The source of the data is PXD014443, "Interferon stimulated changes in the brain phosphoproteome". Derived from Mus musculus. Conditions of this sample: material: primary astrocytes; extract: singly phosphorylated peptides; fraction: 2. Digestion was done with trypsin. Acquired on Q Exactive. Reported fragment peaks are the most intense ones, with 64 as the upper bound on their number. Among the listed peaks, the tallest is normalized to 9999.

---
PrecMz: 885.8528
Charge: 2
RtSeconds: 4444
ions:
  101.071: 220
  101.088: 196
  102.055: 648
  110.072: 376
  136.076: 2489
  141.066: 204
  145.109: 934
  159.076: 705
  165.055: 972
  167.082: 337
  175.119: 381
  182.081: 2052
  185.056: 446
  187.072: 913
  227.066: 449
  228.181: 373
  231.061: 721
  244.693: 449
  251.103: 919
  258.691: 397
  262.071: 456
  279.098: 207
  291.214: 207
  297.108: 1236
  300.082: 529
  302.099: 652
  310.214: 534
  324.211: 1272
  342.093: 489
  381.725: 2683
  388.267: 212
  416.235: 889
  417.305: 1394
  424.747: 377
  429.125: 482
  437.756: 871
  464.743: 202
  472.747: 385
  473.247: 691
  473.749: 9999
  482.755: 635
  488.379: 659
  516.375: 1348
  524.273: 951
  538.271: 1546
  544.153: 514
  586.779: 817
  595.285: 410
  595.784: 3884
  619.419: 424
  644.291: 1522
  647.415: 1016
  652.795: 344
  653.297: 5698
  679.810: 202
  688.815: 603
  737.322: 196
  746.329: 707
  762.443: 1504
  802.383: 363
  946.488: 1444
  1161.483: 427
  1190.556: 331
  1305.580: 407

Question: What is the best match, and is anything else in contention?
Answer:
* [+144.1021]-K[+144.1021]VMDS[+79.9663]DEDDADY, probability 99%

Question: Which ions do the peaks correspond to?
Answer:
- 182.081: y1 +Y
- 297.108: y2 +D
- 417.305: b1 +[+144.1021]-K[+144.1021]
- 516.375: b2 +V
- 647.415: b3 +M
- 762.443: b4 +D
- 279.098: y2-H2O
- 946.488: b6-H3PO4
- 473.749: b6-H3PO4++
- 538.271: b7-H3PO4++
- 1190.556: b8-H3PO4
- 595.784: b8-H3PO4++
- 1305.580: b9-H3PO4
- 653.297: b9-H3PO4++
- 688.815: b10-H3PO4++
- 746.329: b11-H3PO4++
- 488.379: a2
- 619.419: a3
- 159.076: int. DA-CO
- 187.072: int. DA
- 231.061: int. DD
- 302.099: int. DDA
- 102.055: imm(E)
- 136.076: imm(Y)
- 145.109: cleaved tag

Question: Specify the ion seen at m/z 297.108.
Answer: Ion: y2. m/z: 297.108. Corresponds to the last 2 residues (DY), charge 1+.

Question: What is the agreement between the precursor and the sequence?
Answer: Expected m/z 885.8546; deviation -2.0 ppm.

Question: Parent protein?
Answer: Programmed cell death protein 5 (Pdcd5, P56812), residues 115 to 126.